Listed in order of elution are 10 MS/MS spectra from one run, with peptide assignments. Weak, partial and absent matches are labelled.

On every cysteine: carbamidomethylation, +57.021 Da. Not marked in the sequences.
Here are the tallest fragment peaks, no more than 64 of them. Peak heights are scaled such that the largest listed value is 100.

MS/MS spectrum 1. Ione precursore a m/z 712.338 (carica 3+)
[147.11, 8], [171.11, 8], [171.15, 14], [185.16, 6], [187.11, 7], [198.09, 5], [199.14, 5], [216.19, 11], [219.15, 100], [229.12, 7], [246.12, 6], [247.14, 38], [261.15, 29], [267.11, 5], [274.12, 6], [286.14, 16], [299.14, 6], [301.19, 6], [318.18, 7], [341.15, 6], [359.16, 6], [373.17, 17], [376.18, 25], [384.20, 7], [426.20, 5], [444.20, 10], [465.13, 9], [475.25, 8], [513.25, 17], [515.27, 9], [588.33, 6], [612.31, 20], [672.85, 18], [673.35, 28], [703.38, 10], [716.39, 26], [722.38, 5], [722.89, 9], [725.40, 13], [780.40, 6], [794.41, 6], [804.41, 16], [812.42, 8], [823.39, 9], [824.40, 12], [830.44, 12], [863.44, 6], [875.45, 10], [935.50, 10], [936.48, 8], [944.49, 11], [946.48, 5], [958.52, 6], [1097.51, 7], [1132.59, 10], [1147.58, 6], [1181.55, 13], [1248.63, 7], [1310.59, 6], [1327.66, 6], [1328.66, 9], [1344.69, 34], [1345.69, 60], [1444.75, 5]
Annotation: {"a2": 219.15, "b2": 247.14, "y2": 261.15, "y3": 376.18, "b5": 612.31, "b4": 513.25, "y7": 804.41, "b6": 725.40, "y8": 875.45, "int(SM[Oxidation]DD)": 465.13, "y4": 475.25, "y1": 147.11, "b7": 812.42, "b3": 384.20, "b7-H2O": 794.41, "y3-NH3": 359.16, "y5": 588.33, "y9": 946.48}
Sequence: VFHEVLSM[Oxidation]DDAATDLVN[Deamidated]NK - highly likely, 95%
Modified residues: oxidation on M8 and deamidation on N17
Elemental formula: C91H143N23O34S
Bond coverage: 14 of 18
Protein: Formate acetyltransferase (pfl, Q59934)
Organism: Streptococcus mutans

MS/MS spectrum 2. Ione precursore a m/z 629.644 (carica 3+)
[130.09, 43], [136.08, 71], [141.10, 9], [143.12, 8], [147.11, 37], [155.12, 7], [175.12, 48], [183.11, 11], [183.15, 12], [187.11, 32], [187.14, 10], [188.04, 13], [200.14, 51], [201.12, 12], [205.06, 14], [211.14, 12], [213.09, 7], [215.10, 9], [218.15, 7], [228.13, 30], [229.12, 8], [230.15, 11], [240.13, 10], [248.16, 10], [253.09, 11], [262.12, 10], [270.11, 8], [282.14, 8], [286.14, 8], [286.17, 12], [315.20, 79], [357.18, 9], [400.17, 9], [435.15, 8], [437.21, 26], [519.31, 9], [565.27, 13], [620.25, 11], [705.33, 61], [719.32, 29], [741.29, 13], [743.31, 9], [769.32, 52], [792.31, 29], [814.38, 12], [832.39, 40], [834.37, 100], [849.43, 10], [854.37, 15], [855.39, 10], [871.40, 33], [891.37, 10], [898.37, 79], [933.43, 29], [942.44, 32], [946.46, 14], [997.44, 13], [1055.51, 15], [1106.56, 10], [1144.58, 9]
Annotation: {"immonium Y": 136.08, "y1-NH3": 130.09, "b7": 832.39, "y1": 147.11, "y9": 871.40, "y10": 942.44, "b6": 719.32, "y9-NH3": 854.37, "y11": 1055.51, "y8": 814.38, "y2-H2O": 230.15, "b5": 620.25, "y2": 248.16, "y5": 519.31}
Sequence: YGFHDVILAGGSEASITK, carrying a sodium ion in place of a proton (+21.982 Da) at an undetermined site - highly likely, 90%
Protein: 3-oxoacyl-[acyl-carrier-protein] synthase 2 (fabF, A0AAX1K2D4)
Organism: Streptococcus mutans

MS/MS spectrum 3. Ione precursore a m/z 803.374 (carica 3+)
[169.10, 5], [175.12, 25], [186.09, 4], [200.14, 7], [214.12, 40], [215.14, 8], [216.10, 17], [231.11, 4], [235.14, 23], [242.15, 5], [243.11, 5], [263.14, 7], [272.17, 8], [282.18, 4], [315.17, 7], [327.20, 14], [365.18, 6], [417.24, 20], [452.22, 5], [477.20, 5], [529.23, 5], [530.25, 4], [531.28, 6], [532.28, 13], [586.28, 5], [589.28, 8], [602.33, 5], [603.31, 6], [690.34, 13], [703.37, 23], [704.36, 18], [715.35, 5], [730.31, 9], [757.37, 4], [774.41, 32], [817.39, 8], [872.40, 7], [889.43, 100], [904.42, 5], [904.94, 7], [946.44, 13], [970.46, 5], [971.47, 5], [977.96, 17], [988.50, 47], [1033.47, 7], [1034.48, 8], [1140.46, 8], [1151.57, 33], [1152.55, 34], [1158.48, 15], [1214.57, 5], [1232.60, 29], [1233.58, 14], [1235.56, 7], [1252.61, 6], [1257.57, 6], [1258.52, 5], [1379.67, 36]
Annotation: {"y8": 889.43, "y9": 988.50, "int(GVG)": 214.12, "y10": 1151.57, "y7": 774.41, "y1": 175.12, "y6": 703.37, "int(VY-CO)": 235.14, "y3": 417.24, "b14": 1158.48, "b8": 730.31, "b14-H2O": 1140.46, "int(VY)": 263.14, "y8-NH3": 872.40, "y4": 531.28, "b15": 1257.57, "y5": 602.33, "y9-NH3": 971.47, "a3": 231.11, "int(AN)": 186.09}
Sequence: SGNPSMGVGAGN[Deamidated]GAVYVDATANLER - about even, 40%

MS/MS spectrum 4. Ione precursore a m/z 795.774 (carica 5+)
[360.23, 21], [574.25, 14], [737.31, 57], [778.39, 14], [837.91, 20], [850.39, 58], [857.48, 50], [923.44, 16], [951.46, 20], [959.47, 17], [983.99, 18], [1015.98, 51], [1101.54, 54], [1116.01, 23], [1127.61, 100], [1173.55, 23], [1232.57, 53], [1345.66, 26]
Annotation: {"y9": 1127.61, "b8": 850.39, "b7": 737.31, "y16 2+": 1015.98, "y16-CH4SO 2+": 983.99, "b6": 574.25}
Sequence: GKSEGDYITFTDTDVNSLDEIDM[Oxidation]FHPTYTYINKK with an M+1 precursor - less likely, 35%; else GKSEGDYITFTDTDVN[Deamidated]SLDEIDM[Oxidation]FHPTYTYINKK - less likely, 25%

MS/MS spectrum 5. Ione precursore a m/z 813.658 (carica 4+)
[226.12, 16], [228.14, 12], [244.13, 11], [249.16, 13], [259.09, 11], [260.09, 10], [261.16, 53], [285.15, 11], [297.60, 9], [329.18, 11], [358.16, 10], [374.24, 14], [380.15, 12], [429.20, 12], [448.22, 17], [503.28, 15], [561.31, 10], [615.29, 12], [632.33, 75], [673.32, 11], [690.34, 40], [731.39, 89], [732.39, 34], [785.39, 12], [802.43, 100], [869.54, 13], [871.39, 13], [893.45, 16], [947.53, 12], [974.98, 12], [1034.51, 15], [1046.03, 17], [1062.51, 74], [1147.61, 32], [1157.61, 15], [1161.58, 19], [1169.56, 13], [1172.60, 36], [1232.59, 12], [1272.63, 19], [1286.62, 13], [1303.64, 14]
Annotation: {"y7": 802.43, "y6": 731.39, "y5": 632.33, "b10": 1062.51, "y2": 261.16, "b6": 690.34, "y12": 1272.63, "b11": 1161.58, "y20 2+": 1046.03, "b4": 448.22, "y17 2+": 893.45, "y4": 503.28, "a10": 1034.51, "y11": 1157.61, "b13": 1303.64, "y3": 374.24, "b13-NH3": 1286.62, "y18 2+": 974.98, "y7-NH3": 785.39, "y5-NH3": 615.29, "int(NL)": 228.14, "y2-NH3": 244.13, "int(EE)": 259.09, "b6-NH3": 673.32, "int(SGD)": 260.09, "b5": 561.31, "int(VEE)": 358.16}
Sequence: IGYNLELSGDVAAYGQAEKN[Deamidated]GANLAVEEINK - highly likely, 90%
Modified residues: deamidation on N20
Elemental formula: C141H223N37O51
Bond coverage: 15 of 30
Protein: ABC transporter substrate-binding protein (IGS65_000420, A0AAX1K2I9)
Organism: Streptococcus mutans

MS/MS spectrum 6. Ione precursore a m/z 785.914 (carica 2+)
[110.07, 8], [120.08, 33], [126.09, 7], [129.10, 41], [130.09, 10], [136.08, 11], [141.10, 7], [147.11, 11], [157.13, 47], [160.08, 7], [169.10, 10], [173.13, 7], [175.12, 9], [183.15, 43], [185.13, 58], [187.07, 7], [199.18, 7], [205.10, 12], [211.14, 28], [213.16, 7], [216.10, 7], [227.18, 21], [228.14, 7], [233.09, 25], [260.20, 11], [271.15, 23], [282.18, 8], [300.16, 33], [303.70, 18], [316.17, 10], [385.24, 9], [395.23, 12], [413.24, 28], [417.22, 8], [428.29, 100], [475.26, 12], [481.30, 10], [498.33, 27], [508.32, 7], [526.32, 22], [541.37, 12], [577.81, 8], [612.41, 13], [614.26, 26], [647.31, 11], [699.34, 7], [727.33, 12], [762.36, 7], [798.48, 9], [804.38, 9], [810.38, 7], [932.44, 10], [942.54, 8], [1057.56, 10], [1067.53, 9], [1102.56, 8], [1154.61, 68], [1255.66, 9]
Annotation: {"y4": 428.29, "y11": 1154.61, "b2": 185.13, "a2": 157.13, "y1-H2O": 129.10, "int(PN[Deamidated]GSWA)": 614.26, "y6": 612.41, "y5": 541.37, "y2": 260.20, "y1": 147.11, "b3": 316.17, "y10": 1057.56, "y1-NH3": 130.09, "y12": 1255.66, "y7": 798.48, "y11 2+": 577.81, "y9": 942.54, "int(ALP)": 282.18, "b4": 417.22}
Sequence: ALMTPN[Deamidated]GSWALPAIK - almost certain, 99%
Modified residues: deamidation on N6
Elemental formula: C72H115N17O20S
Bond coverage: 11 of 14
Protein: Multiple sugar-binding protein (msmE, Q00749)
Organism: Streptococcus mutans

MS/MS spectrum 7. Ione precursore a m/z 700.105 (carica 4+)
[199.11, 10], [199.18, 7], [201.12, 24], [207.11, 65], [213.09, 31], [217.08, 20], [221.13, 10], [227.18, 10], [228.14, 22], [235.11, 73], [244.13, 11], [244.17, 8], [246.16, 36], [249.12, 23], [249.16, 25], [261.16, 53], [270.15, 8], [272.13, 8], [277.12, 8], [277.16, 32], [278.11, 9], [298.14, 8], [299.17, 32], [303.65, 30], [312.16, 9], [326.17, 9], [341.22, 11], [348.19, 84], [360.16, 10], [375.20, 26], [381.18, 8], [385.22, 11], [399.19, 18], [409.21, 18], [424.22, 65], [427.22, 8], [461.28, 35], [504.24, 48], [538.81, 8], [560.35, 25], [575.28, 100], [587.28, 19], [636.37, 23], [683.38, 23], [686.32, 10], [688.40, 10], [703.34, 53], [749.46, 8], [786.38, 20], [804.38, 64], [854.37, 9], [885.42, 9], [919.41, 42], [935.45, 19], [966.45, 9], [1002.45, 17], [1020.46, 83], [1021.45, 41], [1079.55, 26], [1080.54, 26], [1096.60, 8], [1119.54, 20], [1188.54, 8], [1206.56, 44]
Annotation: {"y5": 575.28, "b3": 348.19, "y9": 1020.46, "b2": 235.11, "a2": 207.11, "y7": 804.38, "y6": 703.34, "y4": 504.24, "y11": 1206.56, "y8": 919.41, "y2": 246.16, "b4": 461.28, "int(YL)": 277.16, "int(PD)": 213.09, "y3": 375.20, "b5": 560.35, "int(YL-CO)": 249.16, "int(TV)": 201.12, "int(TF)": 249.12, "int(VQ)": 228.14, "y7-H2O": 786.38, "y10": 1119.54, "int(TD)": 217.08, "y9-H2O": 1002.45, "int(LVQ)": 341.22, "int(TF-CO)": 221.13, "b6": 688.40, "int(LL)": 227.18, "int(PDL)": 326.17, "b10-H2O": 1096.60, "y11-H2O": 1188.54, "int(LL-CO)": 199.18}
Sequence: AYLLVQPDLTFETVSVTDTQAEEAR with an M+1 precursor - almost certain, 99%
Modified residues: none
Elemental formula: C123H194N30O44
Bond coverage: 15 of 24
Protein: Phosphoenolpyruvate-protein phosphotransferase (ptsI, P45595)
Organism: Streptococcus mutans

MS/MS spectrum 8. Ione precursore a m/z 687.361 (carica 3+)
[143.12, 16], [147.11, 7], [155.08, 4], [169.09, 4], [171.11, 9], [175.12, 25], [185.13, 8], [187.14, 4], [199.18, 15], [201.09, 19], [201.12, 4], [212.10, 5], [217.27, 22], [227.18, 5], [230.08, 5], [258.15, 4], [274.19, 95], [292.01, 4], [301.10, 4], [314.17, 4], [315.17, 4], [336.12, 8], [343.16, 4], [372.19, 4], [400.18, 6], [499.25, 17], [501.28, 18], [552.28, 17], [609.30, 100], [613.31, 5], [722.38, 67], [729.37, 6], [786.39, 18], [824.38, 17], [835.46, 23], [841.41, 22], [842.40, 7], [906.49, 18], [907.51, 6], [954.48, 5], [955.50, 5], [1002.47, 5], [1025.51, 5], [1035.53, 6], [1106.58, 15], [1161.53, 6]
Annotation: {"y5": 609.30, "y2": 274.19, "y6": 722.38, "y1": 175.12, "y7": 835.46, "b8": 841.41, "int(AE)": 201.09, "y8": 906.49, "b8-NH3": 824.38, "b5": 499.25, "y4": 552.28, "a2": 143.12, "y10": 1106.58, "int(II-CO)": 199.18, "b2": 171.11, "int(GYD)": 336.12, "int(IA)": 185.13, "b4": 400.18, "int(DN)": 230.08, "int(II)": 227.18, "b9": 954.48, "int(IAE)": 314.17, "a3": 258.15, "y3-NH3": 372.19, "int(N[Deamidated]NI)": 343.16}
Sequence: AVDNVN[Deamidated]NIIAEALIGYDVR - more likely than not, 70%; else AVDNVNN[Deamidated]IIAEALIGYDVR - less likely, 30%
Protein: Enolase (eno, Q8DTS9)
Organism: Streptococcus mutans

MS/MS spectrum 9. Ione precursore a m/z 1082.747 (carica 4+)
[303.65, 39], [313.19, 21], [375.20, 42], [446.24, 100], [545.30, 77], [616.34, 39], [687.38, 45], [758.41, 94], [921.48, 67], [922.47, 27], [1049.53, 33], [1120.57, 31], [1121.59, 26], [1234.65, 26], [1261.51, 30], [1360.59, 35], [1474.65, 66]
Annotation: {"y5": 446.24, "y9": 758.41, "y6": 545.30, "y10": 921.48, "y8": 687.38, "y4": 375.20, "y7": 616.34, "b12": 1360.59, "y11": 1049.53, "y12": 1120.57, "b11": 1261.51, "int(QLA)": 313.19}
Sequence: GYTPEHYDPSNVLTESFGQFDNYTAMQLAQYAAAVANGGK with an M+2 precursor - about even, 50%; else GYTPEHYDPSNVLTESFGQFDN[Deamidated]YTAMQLAQYAAAVANGGK with an M+1 precursor - less likely, 25%; else GYTPEHYDPSNVLTESFGQFDNYTAMQ[Deamidated]LAQYAAAVANGGK with an M+1 precursor - less likely, 5%; else GYTPEHYDPSNVLTESFGQ[Deamidated]FDNYTAMQLAQYAAAVANGGK with an M+1 precursor - less likely, 5%
Protein: Penicillin-binding protein PBP2B (pbp2b, A0AAX1JZC5)
Organism: Streptococcus mutans

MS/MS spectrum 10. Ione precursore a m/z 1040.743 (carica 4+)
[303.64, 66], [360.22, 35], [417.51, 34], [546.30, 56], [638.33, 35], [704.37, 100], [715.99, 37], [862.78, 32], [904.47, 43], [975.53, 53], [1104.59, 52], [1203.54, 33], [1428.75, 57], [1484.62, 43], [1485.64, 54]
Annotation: {"y6": 704.37, "y13": 1428.75, "y4": 546.30, "y9": 975.53, "y10": 1104.59, "b12": 1484.62, "y8": 904.47, "y3": 360.22}
Sequence: VFVDYLNNCTEEVILDDQGWGDFPVQEASLSAWVNK with an M+2 precursor - about even, 55%

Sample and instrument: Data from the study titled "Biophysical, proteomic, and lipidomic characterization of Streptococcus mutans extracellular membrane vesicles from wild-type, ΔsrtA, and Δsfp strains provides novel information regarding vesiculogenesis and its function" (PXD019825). Taxon: Streptococcus mutans serotype C. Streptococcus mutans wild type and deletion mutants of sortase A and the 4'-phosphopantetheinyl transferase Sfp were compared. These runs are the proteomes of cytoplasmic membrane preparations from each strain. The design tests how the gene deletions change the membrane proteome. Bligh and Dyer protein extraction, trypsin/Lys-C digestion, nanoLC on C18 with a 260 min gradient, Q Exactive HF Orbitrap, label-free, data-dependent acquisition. Conditions of this sample: material: cytoplasmic membrane; medium: Terleckyj defined medium; genotype: srtA deletion. Digested with trypsin. Analysis was carried out on Q Exactive HF.